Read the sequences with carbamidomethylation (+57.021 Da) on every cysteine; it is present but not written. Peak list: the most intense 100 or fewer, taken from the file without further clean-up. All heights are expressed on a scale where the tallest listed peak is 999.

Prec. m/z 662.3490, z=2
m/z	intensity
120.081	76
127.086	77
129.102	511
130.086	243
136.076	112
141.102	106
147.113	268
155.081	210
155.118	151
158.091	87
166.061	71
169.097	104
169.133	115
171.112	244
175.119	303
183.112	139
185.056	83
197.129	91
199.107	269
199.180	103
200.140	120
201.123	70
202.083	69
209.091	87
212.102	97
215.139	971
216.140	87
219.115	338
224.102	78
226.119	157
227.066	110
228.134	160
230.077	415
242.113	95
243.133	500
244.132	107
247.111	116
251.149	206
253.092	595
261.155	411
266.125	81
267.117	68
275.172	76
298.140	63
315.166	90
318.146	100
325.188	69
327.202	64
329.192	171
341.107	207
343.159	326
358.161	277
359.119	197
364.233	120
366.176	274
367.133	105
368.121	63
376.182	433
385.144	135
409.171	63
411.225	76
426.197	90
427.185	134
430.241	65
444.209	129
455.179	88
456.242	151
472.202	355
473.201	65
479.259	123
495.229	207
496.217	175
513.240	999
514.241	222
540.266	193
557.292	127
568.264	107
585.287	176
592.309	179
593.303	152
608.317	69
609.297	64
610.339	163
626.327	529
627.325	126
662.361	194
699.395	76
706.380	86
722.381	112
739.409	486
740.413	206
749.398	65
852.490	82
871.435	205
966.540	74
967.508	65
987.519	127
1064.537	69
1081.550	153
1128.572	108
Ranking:
* IEDNIIIHDNK (secure, 99%)
Formula: C57H94N16O20 | Error: +0.3 ppm | Intensity explained: 64% | Backbone bonds with an ion: 9 of 10 | From protein: Xaa-Pro dipeptidase (pepQ, B4EWE3) | Neutral mass: 1322.683 Da | Residues whose order the peaks leave open: I1-E2
Assigned peaks: y1+ = 147.113, y2+ = 261.155, y3+ = 376.182, y4+ = 513.240, y5+ = 626.327, y6+ = 739.409, y7+ = 852.490, y8+ = 966.540, y9+ = 1081.550, b2+ = 243.133, b3+ = 358.161, b4+ = 472.202, b5+ = 585.287, y1-H2O+ = 129.102, y1-NH3+ = 130.086, y2-NH3+ = 244.132, y4-H2O+ = 495.229, y4-NH3+ = 496.217, y5-H2O+ = 608.317, y5-NH3+ = 609.297, y6-NH3+ = 722.381, y9-NH3+ = 1064.537, b4-NH3+ = 455.179, b5-NH3+ = 568.264, a2+ = 215.139, a4+ = 444.209, a5+ = 557.292, internal NI-CO = 200.140, internal DN-CO = 202.083, internal NI = 228.134, internal DN = 230.077, internal IH = 251.149, internal HD = 253.092, internal EDN-H2O = 341.107, internal DNI = 343.159, internal EDN = 359.119, internal IIH = 364.233, internal IHD = 366.176, internal HDN = 367.133, internal DNII = 456.242, internal IIHD = 479.259, a2+ M+1 = 216.140, b4+ M+1 = 473.201, y4+ M+1 = 514.241, y5+ M+1 = 627.325, y6+ M+1 = 740.413

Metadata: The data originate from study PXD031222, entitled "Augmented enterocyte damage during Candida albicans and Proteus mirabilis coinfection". The study covers Candida albicans and Proteus mirabilis HI4320. The sample: strain: HI4320; medium: KBM cell culture medium; treatment: none (unconditioned medium); time: 5 h. Peptides were produced with trypsin as the protease. Note that the instrument was Q Exactive HF.